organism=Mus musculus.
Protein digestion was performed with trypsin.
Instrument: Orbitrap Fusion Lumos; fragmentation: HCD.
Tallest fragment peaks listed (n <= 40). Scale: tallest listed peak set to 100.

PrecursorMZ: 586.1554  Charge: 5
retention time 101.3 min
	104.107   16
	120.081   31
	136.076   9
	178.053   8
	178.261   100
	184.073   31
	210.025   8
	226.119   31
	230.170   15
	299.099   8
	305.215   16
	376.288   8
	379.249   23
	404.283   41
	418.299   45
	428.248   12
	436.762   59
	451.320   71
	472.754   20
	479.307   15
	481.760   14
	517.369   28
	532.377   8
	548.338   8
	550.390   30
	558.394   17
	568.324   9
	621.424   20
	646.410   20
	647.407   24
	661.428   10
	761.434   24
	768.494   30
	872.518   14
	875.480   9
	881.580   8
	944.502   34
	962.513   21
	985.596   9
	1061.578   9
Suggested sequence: (tmtpro)-VLEDNSVPQVK(tmtpro)DIIFAVK(tmtpro)
Confidence: 99%
Modified residues: a TMTpro tag on the N-terminus, a TMTpro tag on K11 and a TMTpro tag on K18
Molecular formula: C116[13C]21H227N25[15N]6O37
Calculated monoisotopic mass: 2925.7361 Da
Error: +1.5 ppm
Intensity explained: 54%
Source protein: Pyruvate dehydrogenase E1 component subunit beta, mitochondrial (Pdhb, Q9D051)
Location: 337-354
Species: Mus musculus
Measured neutral mass: 2925.741 Da
Fragment ions:
F immonium: 120.08
int. PQ: 226.12
cleaved tag: 305.22
a1: 376.29
b1: 404.28
y1: 451.32
b2: 517.37
y2-H2O: 532.38
int. K(tmtpro)D: 548.34
y2: 550.39
y3: 621.42
b3: 646.41
int. VK(tmtpro)D: 647.41
b4: 761.43
y4: 768.49
int. PQVK(tmtpro)D: 872.52
b5: 875.48
y5: 881.58
b6-H2O: 944.50
b6: 962.51
int. PQVK(tmtpro)DI: 985.60
b7: 1061.58